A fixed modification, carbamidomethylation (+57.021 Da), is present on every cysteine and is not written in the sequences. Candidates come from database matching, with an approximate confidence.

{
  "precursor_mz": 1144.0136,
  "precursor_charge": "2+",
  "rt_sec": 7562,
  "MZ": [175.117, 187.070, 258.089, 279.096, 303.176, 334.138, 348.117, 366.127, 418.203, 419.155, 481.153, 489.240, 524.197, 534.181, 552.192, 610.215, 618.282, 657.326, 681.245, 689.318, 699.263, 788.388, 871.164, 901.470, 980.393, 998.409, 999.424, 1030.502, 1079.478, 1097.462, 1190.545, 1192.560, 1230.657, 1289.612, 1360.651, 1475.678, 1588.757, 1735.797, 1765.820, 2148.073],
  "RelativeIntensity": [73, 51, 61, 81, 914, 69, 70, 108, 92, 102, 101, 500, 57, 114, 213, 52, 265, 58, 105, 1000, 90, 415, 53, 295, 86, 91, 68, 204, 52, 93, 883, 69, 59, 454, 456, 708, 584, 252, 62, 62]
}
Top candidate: DSYDAFLDAVCELVAEADQR (0.99)
Monoisotopic mass: 2286.0110 Da
Mass error: +0.7 ppm
Matched intensity: 90%
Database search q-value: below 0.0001
Protein match: N-acetyl-D-glucosamine kinase (nagK, Q8X8E1)
Residues: 34-53
Neutral mass: 2286.013 Da
Ions assigned: 175.117: y1, 187.070: internal-DA, 279.096: internal-YD, 303.176: y2, 334.138: internal-DAF, 348.117: b3-H2O, 366.127: b3, 418.203: y3, 481.153: b4, 489.240: y4, 524.197: a5, 534.181: b5-H2O, 552.192: b5, 618.282: y5, 681.245: b6-H2O, 689.318: y6, 699.263: b6, 788.388: y7, 901.470: y8, 980.393: b9-H2O, 998.409: b9, 1030.502: y9, 1097.462: b10, 1190.545: y10, 1289.612: y11, 1360.651: y12, 1475.678: y13, 1588.757: y14

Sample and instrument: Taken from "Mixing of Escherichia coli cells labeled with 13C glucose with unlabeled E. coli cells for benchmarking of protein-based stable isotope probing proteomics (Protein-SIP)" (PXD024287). The origin of the sample is Escherichia coli. Recorded for this sample: strain: K-12; material: cell pellet; medium: M9 minimal medium with glucose. The protein sample was treated with trypsin for digestion. Fragmentation by HCD; spectra measured on Q Exactive Plus.